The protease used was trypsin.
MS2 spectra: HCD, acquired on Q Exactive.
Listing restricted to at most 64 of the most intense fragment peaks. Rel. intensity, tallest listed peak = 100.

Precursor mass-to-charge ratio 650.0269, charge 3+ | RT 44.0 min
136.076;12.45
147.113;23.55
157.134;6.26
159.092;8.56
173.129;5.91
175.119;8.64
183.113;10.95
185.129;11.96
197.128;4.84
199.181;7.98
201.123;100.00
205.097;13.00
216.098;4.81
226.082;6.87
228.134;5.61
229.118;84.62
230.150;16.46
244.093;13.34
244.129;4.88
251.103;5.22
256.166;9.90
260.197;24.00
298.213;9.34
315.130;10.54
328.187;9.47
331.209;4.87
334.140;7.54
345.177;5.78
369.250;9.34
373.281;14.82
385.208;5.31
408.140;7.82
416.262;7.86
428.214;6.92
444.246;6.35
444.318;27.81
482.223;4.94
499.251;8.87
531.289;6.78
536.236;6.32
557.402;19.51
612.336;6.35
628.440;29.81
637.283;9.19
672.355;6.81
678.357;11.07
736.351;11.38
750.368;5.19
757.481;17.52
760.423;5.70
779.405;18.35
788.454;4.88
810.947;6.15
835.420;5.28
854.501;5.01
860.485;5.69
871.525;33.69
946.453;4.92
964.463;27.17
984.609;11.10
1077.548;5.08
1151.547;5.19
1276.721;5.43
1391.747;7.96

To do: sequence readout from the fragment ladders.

The precursor appears at m/z 650.0269 with charge 3+; its neutral mass is 1947.059 Da.

y series read C-terminus first; origin at water plus a proton (19.018):
y1 147.113: +128.095 = K
y2 260.197: +113.084 = L/I
y3 373.281: +113.084 = L/I
y4 444.318: +71.037 = A
y5 557.402: +113.084 = L/I
y6 628.440: +71.038 = A
y7 757.481: +129.041 = E
y8 871.525: +114.044 = N
y9 984.609: +113.084 = L/I
y11 1276.721: +292.112 = possibly E + Y
y12 1391.747: +115.026 = D
Last y ion to whole peptide (MH+): 556.32 = a gap (residues unknown)

Series: b; read from: N-terminus; start: a proton (1.007):
b2 229.118: +228.111 = possibly D + L/I, or E + V, or M + P
b3 328.187: +99.069 = V
b? 672.355: +344.168 = a gap (residues unknown)
b? 835.420: +163.065 = Y
b? 964.463: +129.043 = E
b? 1077.548: +113.085 = L/I

From b 328.187, y 1391.747 and the neutral mass: 229.14 = possibly K + T

What the steps support is [228.111]V[229.14]DYELNEALALLK; they leave the rest open. Leu and Ile weigh the same, so both are written L.

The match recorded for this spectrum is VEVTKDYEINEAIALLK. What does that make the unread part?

228.111 Da is VE, whose residues add up to 228.111.
229.14 Da is TK, whose residues add up to 229.143.
Its calculated mass is 1947.056 Da, and the precursor gives 1947.059.

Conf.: confident, 99%
Peak annotations: Y immonium at 136.076; y(1) at 147.113; AI-CO internal at 157.134; AI internal at 185.129; a(2) at 201.123; NE-CO internal at 216.098; NE-H2O internal at 226.082; IN internal at 228.134; b(2) at 229.118; TK internal at 230.150; NE internal at 244.093; KD internal at 244.129; AIA internal at 256.166; y(2) at 260.197; IAL internal at 298.213; NEA internal at 315.130; b(3) at 328.187; TKD internal at 345.177; AIAL internal at 369.250; y(3) at 373.281; EAIA internal at 385.208; DYE internal at 408.140; INEA internal at 428.214; VTKD internal at 444.246; y(4) at 444.318; KDYE internal at 536.236; y(5) at 557.402; y(6) at 628.440; b(6) at 672.355; y(7) at 757.481; y(13)(2+) at 760.423; y(14)(2+) at 810.947; b(7) at 835.420; y(8)-NH3 at 854.501; y(15)(2+) at 860.485; y(8) at 871.525; b(8)-H2O at 946.453; b(8) at 964.463; y(9) at 984.609; b(9) at 1077.548; y(11) at 1276.721; y(12) at 1391.747